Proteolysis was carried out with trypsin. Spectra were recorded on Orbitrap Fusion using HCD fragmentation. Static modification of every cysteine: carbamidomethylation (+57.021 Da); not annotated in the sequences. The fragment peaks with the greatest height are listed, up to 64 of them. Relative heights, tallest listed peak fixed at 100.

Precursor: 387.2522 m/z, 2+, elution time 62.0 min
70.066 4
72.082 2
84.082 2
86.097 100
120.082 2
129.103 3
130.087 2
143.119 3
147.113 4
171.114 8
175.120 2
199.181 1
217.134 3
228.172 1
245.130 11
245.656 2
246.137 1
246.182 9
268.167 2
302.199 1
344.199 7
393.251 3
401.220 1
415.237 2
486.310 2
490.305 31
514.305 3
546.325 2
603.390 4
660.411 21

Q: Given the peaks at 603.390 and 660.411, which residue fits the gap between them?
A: They sit 57.021 apart, and that matches glycine (G) (residue mass 57.021).

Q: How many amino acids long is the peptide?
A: The peptide is 7 residues long.

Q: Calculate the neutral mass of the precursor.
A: The value is 772.490 Da, the product of (m/z − 1.00728) and 2.

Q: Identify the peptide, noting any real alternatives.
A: LGLPFVK, probability 99%

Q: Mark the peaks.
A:
mz,ion
86.10,L/I immonium
490.31,y4
660.41,y6
245.13,internal-PF
246.18,y2
171.11,b2
344.20,internal-PFV
147.11,y1
603.39,y5
70.07,P immonium
143.12,a2
217.13,internal-PF-CO
129.10,y1-H2O
393.25,y3
120.08,F immonium
245.66,y4++
84.08,K-NH3 immonium
415.24,internal-GLPF
130.09,y1-NH3
268.17,internal-GLP
72.08,V immonium
228.17,y2-H2O
302.20,y5++

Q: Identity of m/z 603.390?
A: Peak at m/z 603.390, assigned y5: the last 5 residues (LPFVK), charge 1+.

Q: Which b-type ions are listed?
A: b2.

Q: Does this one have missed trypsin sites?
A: Missed sites: 0.